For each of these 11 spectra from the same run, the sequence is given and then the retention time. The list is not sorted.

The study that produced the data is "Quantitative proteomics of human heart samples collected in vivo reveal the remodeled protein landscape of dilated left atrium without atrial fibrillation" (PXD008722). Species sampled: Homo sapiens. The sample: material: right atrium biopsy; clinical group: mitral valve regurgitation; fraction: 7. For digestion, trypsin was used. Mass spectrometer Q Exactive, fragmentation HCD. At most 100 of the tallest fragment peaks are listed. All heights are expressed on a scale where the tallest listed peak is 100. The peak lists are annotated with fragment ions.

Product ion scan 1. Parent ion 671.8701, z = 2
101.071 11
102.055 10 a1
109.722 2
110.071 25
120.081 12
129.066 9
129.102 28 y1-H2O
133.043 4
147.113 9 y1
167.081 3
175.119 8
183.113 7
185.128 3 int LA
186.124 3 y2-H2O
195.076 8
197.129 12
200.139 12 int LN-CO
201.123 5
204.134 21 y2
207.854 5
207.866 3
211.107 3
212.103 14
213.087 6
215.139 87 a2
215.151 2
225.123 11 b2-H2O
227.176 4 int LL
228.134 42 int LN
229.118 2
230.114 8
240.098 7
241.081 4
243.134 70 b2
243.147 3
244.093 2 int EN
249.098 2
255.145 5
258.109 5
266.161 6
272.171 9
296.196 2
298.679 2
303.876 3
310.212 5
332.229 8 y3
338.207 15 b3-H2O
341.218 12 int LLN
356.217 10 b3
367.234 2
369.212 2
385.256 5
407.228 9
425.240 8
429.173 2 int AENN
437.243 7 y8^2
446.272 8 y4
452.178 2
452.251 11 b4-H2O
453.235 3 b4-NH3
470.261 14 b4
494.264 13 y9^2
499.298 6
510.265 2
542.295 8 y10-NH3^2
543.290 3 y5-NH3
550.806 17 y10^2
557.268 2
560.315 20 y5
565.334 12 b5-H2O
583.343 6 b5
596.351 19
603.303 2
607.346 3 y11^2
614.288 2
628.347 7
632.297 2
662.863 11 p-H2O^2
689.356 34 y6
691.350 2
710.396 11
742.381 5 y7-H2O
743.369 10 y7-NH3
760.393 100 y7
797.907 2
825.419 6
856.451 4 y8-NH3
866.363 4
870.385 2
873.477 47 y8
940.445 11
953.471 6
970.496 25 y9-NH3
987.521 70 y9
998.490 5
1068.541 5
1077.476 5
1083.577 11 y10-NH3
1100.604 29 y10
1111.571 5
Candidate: ELLNLAENNKGK
Conf.: very strong
RT (min): 21.8

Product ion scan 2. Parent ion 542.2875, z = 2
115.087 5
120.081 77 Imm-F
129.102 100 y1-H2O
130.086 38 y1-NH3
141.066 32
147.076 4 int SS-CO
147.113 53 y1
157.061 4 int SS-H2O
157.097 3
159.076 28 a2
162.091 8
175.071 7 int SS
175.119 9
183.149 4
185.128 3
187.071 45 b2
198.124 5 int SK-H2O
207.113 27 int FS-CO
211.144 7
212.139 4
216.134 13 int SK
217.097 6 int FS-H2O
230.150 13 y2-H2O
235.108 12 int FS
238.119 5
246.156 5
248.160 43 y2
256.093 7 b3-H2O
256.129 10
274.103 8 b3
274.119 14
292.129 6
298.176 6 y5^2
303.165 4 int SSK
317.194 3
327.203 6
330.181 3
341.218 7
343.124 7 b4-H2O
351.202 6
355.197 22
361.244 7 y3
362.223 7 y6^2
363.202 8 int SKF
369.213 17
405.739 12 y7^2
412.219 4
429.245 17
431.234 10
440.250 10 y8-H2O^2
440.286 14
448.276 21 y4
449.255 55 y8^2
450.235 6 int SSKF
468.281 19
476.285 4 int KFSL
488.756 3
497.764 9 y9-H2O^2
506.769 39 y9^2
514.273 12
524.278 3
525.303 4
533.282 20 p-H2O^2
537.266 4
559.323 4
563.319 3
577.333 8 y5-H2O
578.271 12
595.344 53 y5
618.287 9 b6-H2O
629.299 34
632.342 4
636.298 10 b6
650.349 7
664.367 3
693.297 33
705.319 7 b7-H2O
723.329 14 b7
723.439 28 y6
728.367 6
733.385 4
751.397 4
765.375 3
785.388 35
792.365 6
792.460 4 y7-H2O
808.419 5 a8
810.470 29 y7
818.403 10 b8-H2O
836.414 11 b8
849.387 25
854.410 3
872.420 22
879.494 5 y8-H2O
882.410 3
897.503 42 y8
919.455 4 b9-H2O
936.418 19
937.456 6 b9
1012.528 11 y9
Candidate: ADSSKFSLTK
Conf.: very strong
RT (min): 15.0

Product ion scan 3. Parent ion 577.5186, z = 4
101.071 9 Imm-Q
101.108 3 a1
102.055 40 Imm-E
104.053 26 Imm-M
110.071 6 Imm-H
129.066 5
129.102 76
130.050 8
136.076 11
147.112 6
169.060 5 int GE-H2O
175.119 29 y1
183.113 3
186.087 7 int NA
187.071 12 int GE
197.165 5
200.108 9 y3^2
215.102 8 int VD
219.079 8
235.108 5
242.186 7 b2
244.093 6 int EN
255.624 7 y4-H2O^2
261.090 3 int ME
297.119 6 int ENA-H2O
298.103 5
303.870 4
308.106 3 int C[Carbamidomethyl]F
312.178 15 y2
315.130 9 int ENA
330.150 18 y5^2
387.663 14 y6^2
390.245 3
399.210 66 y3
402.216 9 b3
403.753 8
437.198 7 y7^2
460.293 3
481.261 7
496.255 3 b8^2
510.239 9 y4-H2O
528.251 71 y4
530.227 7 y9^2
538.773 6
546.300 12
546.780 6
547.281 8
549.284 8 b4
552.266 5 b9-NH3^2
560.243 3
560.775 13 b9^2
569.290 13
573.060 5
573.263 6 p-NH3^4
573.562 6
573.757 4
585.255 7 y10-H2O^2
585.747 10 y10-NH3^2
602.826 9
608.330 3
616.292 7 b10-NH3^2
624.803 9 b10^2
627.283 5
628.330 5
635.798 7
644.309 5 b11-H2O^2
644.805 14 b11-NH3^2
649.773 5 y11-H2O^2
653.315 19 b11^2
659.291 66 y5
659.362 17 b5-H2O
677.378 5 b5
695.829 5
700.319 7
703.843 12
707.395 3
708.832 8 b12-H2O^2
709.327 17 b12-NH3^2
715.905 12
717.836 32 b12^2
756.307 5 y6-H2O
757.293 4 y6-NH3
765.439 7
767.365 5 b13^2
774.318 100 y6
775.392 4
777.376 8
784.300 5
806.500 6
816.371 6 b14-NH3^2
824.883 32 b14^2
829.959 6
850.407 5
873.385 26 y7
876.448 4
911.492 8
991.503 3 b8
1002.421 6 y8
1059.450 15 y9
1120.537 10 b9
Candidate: KLC[Carbamidomethyl]FKENAEQGEVDMESHR
Conf.: very strong
RT (min): 21.4

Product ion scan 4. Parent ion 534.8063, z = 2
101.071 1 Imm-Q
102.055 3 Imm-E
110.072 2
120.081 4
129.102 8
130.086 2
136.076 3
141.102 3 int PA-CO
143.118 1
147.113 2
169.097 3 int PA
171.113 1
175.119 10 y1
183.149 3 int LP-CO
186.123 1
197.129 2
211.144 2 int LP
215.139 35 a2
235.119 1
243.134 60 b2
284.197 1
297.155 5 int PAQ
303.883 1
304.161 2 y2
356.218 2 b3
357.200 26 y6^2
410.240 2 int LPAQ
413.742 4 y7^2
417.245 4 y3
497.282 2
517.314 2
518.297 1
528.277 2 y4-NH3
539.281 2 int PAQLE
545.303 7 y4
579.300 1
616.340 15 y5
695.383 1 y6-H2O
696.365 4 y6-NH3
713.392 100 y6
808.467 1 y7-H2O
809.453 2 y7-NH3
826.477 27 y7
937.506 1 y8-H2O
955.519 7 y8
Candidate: LELPAQLER
Conf.: very strong
RT (min): 36.3

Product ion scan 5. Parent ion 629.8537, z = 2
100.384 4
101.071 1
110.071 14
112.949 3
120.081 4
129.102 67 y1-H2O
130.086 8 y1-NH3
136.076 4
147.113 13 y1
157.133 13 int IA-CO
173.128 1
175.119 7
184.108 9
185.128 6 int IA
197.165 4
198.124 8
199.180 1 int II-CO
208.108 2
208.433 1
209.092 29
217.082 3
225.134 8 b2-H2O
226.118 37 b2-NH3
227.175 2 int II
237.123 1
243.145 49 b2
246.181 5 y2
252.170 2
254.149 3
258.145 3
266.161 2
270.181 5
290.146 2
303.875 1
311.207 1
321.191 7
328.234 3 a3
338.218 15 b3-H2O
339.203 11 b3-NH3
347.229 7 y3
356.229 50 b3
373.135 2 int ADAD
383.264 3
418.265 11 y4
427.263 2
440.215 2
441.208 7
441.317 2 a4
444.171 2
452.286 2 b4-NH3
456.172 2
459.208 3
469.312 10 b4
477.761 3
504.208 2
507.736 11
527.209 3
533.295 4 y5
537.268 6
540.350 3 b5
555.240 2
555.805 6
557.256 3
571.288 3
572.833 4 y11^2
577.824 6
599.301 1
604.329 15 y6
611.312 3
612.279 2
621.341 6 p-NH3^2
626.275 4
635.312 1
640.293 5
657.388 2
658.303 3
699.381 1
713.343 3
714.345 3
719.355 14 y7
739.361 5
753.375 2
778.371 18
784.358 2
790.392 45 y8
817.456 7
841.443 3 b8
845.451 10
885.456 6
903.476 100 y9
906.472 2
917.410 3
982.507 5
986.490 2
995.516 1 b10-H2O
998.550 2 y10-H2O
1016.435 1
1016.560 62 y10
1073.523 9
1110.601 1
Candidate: NKIIADADATVK
Conf.: very strong
RT (min): 19.1

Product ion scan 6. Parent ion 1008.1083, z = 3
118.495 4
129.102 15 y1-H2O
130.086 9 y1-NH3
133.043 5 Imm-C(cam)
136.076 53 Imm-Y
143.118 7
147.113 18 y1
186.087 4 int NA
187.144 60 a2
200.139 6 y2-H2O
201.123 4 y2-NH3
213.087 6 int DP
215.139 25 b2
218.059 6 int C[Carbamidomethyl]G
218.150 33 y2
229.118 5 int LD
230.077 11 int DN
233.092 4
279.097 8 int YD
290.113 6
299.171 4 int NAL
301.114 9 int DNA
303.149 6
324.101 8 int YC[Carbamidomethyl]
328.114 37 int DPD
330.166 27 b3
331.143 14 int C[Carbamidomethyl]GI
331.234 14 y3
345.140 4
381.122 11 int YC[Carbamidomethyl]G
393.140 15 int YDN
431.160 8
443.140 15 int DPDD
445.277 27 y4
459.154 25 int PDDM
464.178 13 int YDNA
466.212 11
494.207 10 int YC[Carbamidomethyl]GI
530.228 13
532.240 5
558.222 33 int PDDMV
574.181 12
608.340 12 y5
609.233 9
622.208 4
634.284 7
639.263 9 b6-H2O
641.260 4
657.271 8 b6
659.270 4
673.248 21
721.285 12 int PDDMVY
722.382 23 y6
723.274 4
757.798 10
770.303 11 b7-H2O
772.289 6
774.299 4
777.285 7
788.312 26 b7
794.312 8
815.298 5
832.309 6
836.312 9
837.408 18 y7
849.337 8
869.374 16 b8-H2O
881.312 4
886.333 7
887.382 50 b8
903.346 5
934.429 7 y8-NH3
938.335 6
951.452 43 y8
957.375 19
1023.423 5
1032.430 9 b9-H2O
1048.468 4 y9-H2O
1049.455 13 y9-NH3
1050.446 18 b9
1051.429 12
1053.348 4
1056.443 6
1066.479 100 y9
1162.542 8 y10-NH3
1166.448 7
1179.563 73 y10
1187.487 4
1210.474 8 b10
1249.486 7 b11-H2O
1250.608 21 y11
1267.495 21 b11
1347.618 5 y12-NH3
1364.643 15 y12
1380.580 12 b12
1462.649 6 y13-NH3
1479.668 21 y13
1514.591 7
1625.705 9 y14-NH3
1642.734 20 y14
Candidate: TLDPDDMVYC[Carbamidomethyl]GIYDNALDNDNYNLAK
Conf.: very strong
RT (min): 54.3

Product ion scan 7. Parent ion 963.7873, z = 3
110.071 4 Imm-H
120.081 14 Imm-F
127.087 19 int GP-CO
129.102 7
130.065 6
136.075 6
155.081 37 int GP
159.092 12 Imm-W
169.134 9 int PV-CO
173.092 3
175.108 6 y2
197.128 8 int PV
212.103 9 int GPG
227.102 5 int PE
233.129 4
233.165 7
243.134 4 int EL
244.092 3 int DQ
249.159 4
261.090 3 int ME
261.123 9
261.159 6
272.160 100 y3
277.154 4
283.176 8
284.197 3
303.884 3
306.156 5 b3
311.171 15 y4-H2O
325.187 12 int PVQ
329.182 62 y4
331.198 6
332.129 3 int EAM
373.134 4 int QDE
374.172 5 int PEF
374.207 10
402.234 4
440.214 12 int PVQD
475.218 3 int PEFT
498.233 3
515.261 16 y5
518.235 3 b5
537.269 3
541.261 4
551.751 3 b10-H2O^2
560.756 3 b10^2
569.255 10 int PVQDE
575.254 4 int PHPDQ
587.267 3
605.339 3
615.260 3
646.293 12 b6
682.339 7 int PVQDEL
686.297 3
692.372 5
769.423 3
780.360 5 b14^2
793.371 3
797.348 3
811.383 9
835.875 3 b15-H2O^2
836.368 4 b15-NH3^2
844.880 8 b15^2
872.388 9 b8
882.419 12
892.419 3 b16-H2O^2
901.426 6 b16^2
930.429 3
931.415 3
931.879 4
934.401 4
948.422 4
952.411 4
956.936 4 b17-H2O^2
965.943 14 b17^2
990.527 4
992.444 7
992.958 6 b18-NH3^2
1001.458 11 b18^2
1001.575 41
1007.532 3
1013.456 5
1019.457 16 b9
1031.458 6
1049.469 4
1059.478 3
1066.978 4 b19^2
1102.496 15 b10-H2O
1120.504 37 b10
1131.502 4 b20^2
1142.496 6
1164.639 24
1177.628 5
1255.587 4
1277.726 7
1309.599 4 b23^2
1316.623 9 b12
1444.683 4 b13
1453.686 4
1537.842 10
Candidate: APHPDQPEFTPVQDELEAMELWGPGV
Conf.: very strong
RT (min): 57.2

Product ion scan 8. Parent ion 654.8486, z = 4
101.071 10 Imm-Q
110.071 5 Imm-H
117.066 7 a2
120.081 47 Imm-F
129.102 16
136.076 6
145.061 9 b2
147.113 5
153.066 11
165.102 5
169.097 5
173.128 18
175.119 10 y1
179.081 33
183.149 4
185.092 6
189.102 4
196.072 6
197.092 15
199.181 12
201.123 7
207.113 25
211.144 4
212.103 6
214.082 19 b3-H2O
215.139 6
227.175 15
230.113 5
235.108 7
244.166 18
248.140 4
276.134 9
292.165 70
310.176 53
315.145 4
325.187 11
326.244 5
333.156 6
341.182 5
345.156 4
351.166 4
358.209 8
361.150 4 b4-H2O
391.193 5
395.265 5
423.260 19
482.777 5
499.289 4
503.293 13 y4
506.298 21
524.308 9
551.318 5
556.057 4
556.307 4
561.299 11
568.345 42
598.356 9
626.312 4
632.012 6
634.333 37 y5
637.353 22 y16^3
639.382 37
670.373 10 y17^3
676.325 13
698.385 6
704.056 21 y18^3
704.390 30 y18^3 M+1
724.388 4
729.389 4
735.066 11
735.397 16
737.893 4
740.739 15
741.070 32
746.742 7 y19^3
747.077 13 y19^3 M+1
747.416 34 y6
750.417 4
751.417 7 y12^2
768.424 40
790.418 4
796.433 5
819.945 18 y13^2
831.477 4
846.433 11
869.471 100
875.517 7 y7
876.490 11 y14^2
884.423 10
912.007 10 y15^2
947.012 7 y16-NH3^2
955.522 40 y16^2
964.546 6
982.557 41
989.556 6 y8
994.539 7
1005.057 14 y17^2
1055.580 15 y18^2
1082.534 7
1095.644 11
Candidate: GSSFQTVSALHRENLNKLMTNLR
Conf.: very strong
RT (min): 42.9

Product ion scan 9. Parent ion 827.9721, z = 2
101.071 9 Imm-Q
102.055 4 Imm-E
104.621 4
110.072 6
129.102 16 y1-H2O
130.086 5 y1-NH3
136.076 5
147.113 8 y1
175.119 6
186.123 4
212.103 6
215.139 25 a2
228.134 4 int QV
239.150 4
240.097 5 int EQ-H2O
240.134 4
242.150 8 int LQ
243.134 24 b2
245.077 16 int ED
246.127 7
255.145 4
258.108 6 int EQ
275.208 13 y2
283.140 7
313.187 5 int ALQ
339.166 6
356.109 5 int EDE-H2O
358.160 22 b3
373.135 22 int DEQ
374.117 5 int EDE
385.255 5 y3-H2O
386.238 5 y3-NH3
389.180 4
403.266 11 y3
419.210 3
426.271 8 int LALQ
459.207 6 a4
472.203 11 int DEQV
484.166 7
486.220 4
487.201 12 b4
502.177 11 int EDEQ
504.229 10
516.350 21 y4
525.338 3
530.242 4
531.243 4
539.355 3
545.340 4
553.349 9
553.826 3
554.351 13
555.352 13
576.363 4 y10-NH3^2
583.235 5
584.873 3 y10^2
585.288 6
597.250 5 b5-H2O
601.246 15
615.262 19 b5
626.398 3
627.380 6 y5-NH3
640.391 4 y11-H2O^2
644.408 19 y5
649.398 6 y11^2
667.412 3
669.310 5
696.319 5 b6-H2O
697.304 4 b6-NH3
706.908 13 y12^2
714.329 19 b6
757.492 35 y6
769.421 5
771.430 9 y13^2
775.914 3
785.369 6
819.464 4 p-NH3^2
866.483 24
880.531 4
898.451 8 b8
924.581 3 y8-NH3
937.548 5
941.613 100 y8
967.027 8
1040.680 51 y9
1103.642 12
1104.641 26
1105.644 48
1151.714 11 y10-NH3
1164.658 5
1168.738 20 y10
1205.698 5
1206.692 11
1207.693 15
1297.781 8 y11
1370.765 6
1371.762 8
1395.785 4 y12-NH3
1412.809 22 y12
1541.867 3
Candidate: IEDEQVLALQLQKK
Conf.: very strong
RT (min): 38.4

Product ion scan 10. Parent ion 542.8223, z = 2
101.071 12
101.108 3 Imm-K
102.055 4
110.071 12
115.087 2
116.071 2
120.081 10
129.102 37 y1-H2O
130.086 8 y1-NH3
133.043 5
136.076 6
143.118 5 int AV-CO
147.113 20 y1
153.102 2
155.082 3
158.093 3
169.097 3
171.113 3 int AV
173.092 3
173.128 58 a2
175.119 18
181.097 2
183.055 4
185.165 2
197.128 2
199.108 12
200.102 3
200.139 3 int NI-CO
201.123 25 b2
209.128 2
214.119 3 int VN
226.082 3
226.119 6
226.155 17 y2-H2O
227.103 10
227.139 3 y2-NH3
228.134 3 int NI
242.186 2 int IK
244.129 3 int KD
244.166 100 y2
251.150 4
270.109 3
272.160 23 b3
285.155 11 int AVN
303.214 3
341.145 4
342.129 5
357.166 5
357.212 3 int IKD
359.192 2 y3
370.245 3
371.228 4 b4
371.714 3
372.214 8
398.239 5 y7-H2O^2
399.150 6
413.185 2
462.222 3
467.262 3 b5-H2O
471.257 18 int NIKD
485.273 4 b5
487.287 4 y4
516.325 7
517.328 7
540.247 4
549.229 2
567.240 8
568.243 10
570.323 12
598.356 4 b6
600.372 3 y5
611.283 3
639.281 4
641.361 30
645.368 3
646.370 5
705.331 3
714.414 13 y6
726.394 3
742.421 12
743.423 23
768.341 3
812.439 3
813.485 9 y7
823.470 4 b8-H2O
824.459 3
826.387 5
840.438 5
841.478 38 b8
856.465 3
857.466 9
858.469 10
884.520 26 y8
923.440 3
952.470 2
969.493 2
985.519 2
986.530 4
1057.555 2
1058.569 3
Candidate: SIAVNIKDPK
Conf.: very strong
RT (min): 20.0

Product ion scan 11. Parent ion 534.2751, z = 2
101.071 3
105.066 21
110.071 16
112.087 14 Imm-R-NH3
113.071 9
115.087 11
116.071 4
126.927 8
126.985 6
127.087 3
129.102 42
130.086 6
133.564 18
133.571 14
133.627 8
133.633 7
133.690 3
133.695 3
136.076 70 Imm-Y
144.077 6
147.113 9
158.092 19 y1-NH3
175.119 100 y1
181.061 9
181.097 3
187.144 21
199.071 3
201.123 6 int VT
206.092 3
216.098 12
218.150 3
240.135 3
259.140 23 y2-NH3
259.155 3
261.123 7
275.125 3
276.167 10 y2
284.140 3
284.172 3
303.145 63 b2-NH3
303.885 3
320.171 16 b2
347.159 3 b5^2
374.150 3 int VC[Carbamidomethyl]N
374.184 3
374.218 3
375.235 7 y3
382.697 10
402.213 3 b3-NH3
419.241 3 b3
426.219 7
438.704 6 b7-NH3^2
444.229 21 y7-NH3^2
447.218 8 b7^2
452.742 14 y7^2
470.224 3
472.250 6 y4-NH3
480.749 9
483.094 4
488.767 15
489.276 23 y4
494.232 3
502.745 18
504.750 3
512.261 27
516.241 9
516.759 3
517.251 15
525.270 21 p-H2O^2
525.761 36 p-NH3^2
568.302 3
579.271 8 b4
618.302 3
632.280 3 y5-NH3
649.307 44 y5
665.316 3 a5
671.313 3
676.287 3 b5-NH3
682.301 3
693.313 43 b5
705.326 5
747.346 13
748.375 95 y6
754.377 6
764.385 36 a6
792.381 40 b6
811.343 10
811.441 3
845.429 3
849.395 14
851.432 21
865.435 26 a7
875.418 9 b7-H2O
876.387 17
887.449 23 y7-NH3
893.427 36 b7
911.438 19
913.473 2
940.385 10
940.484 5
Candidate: YRVC[Carbamidomethyl]NVTR
Conf.: very strong
RT (min): 11.5